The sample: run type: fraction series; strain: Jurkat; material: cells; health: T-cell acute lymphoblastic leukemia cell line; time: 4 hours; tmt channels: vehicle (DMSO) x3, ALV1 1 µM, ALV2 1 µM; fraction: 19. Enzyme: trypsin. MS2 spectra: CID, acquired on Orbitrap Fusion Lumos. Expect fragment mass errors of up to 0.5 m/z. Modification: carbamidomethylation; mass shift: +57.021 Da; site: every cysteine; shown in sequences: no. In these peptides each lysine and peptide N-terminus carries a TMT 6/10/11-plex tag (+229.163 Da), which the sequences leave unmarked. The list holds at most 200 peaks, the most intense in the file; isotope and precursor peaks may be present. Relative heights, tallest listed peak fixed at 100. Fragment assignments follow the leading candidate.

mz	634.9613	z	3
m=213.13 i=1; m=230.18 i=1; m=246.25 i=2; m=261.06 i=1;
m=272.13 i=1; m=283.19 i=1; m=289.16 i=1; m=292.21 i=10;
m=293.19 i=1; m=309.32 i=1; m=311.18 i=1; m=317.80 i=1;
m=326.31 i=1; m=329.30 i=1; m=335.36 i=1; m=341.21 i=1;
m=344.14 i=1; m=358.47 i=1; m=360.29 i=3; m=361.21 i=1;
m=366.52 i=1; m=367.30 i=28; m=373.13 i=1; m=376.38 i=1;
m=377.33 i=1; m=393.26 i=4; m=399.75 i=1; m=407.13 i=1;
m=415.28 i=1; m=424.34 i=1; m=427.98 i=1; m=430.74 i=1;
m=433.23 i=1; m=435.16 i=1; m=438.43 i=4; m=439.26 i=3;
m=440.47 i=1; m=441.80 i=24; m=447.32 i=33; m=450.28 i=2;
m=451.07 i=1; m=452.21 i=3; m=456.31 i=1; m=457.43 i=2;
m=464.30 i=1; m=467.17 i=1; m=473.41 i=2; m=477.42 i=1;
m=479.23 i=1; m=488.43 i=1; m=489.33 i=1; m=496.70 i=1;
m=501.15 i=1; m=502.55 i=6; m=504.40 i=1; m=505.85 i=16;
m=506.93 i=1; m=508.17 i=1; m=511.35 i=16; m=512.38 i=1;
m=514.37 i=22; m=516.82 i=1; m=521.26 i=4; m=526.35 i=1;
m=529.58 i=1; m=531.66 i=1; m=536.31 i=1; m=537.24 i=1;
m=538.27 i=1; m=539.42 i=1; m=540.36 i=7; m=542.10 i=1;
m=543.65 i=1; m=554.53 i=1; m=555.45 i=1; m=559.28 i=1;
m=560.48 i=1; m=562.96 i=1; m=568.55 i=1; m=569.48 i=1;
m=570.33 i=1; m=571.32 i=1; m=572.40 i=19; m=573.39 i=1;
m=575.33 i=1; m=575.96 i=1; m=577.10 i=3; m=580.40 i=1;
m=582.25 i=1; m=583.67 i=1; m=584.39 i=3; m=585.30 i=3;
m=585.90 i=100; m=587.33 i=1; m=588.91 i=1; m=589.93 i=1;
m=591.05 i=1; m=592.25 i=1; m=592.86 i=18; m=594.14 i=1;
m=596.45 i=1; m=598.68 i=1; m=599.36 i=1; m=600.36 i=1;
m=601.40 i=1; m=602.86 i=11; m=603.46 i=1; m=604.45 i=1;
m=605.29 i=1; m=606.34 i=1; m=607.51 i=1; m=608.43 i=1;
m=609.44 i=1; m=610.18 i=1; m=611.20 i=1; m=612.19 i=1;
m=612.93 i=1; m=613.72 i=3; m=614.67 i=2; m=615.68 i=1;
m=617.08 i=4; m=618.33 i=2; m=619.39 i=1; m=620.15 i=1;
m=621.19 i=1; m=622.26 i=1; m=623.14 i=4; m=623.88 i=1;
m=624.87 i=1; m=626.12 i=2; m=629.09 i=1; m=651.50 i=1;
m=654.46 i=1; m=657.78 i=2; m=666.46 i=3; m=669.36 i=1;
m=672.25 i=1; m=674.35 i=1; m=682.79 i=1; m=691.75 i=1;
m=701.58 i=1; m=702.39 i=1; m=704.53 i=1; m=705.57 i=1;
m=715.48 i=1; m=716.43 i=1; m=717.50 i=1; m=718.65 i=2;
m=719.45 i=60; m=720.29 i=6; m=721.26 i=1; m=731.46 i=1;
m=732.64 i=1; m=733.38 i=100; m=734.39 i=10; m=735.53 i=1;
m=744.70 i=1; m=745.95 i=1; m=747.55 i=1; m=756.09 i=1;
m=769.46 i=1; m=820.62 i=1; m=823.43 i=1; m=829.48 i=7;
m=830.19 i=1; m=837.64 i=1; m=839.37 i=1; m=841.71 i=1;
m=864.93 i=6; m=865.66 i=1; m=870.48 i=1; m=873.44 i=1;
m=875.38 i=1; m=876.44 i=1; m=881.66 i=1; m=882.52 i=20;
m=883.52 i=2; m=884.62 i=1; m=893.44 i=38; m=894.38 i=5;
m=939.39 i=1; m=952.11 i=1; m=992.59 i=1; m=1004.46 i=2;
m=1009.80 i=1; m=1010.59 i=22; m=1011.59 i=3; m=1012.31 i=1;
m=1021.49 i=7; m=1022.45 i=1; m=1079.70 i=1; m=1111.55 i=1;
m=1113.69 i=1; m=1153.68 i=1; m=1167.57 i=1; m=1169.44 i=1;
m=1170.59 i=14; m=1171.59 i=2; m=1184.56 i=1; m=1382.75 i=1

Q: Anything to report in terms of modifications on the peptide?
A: Yes, oxidation on M11.

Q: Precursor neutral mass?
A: It comes to 1901.862 Da, via (m/z − 1.00728) × 3.

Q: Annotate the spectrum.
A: {"393.26": "y3", "521.26": "y4", "733.38": "y6", "367.30": "y6 2+", "893.44": "y7", "447.32": "y7 2+", "1021.49": "y8", "511.35": "y8 2+", "592.86": "y9 2+", "666.46": "y10 2+", "572.40": "b3", "719.45": "b4", "360.29": "b4 2+", "882.52": "b5", "441.80": "b5 2+", "1010.59": "b6", "505.85": "b6 2+", "1170.59": "b7", "585.90": "b7 2+", "829.48": "b11 2+", "864.93": "b12 2+", "618.33": "y5-H2O", "438.43": "y7-H2O 2+", "1004.46": "y8-NH3", "573.39": "b3 isotope", "619.39": "y5-H2O isotope", "720.29": "b4 isotope", "734.39": "y6 isotope", "883.52": "b5 isotope", "894.38": "y7 isotope", "1011.59": "b6 isotope", "1022.45": "y8 isotope", "1171.59": "b7 isotope"}

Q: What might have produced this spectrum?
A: NEVFYQCPDQM[Oxidation]AR
Posterior probability: 99%

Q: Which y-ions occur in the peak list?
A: y3, y4, y6, y7, y8, y9 and y10.

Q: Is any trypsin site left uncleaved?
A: Zero.